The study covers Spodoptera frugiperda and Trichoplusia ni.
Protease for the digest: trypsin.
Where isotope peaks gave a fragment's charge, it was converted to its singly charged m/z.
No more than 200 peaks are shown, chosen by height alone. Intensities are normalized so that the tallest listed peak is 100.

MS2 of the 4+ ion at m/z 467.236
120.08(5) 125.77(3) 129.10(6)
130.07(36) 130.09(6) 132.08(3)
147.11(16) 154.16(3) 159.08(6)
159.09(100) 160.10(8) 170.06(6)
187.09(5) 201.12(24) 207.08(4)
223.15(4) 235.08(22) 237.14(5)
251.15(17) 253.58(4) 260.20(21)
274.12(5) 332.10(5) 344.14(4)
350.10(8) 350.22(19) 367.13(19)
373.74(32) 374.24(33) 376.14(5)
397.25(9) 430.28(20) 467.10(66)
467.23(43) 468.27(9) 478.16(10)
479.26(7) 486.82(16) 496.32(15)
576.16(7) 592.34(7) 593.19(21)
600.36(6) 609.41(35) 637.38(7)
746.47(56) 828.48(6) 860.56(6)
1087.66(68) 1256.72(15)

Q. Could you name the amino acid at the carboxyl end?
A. It is lysine (K).

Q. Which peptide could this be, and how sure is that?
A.
1) M[Oxidation]SDQDWDLIHLVHLK	0.99

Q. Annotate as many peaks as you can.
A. 129.10 y1-H2O, 130.09 y1-NH3, 147.11 y1, 159.09 immonium W, 160.10 immonium W 13C, 207.08 a2, 223.15 internal IH-CO, 235.08 b2, 237.14 internal VH, 251.15 internal IH, 260.20 y2, 332.10 b3-H2O, 350.10 b3, 350.22 internal HLV, 373.74 y6++, 397.25 y3, 430.28 y7++, 478.16 b4, 479.26 internal DLIH, 486.82 y8++, 496.32 y4, 576.16 b5-NH3, 593.19 b5, 609.41 y5, 637.38 y10++, 746.47 y6, 1087.66 y9, 1256.72 y10-NH3

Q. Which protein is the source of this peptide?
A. Peroxisomal multifunctional enzyme type 2 (LOC118265656, A0A9R0CZG3, Spodoptera frugiperda), residues 109 to 123; it is shared, with other genes numbering 2.

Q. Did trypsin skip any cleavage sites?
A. Missed cleavages: none.